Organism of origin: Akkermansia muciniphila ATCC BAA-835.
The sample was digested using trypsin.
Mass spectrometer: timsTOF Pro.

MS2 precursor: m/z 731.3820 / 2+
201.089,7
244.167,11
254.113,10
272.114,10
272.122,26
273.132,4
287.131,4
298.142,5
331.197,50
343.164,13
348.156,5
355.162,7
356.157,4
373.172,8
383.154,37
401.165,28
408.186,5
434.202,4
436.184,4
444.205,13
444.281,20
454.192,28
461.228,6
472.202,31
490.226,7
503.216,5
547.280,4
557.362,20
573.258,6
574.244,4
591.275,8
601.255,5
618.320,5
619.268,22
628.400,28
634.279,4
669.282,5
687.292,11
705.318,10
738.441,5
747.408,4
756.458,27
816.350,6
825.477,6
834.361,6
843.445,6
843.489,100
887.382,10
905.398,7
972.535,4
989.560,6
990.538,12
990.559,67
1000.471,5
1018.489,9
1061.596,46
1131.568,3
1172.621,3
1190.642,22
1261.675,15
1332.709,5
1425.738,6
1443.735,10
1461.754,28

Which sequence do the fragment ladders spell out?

Precursor m/z = 731.3820, charge = 2+, neutral mass = 1460.749 Da.

Take water plus a proton (19.018) as the start and read the y series from the C-terminus:
y2 244.167: +225.149 = a gap consistent with K + P
y3 331.197: +87.030 = S
y4 444.281: +113.084 = L/I
y5 557.362: +113.081 = L/I
y6 628.400: +71.038 = A
y7 756.458: +128.058 = Q
y8 843.489: +87.031 = S
y9 990.559: +147.070 = F
y10 1061.596: +71.037 = A
y11 1190.642: +129.046 = E
y12 1261.675: +71.033 = A
y13 1332.709: +71.034 = A
MH+ minus the last y ion: 129.05 = E

b series, reading in from the N-terminus, initial value a proton (1.007):
b2 201.089: +200.082 = a gap consistent with A + E
b3 272.122: +71.033 = A
b4 401.165: +129.043 = E
b5 472.202: +71.037 = A
b6 619.268: +147.066 = F
b8 834.361: +215.093 = a gap consistent with N + T, or Q + S
b9 905.398: +71.037 = A
b10 1018.489: +113.091 = L/I
b11 1131.568: +113.079 = L/I
Gap from the last b ion to MH+ - H2O: 312.18 = an unresolved gap

That gives EAAEAFSQALLS{225.149}; these steps do not settle the rest. Any L could be I.

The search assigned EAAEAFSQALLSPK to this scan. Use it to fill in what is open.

225.149: PK, 225.148 by calculation
Total: 1460.751 Da calculated, 1460.749 Da from the precursor.

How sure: firm, 99%
Interpreted peaks: b2 201.09, y2 244.17, b3-H2O 254.11, b3 272.12, y3 331.20, internal EAF 348.16, a4 373.17, b4-H2O 383.15, b4 401.17, internal AFSQ 434.20, a5 444.21, y4 444.28, b5-H2O 454.19, b5 472.20, y5 557.36, a6 591.28, b6-H2O 601.26, b6 619.27, y6 628.40, y7-H2O 738.44, y7 756.46, b8-H2O 816.35, y8-H2O 825.48, b8 834.36, y8 843.49, b9-H2O 887.38, b9 905.40, y9 990.56, b10-H2O 1000.47, b10 1018.49, y10 1061.60, b11 1131.57, y11-H2O 1172.62, y11 1190.64, y12 1261.68, y13 1332.71, p 1461.75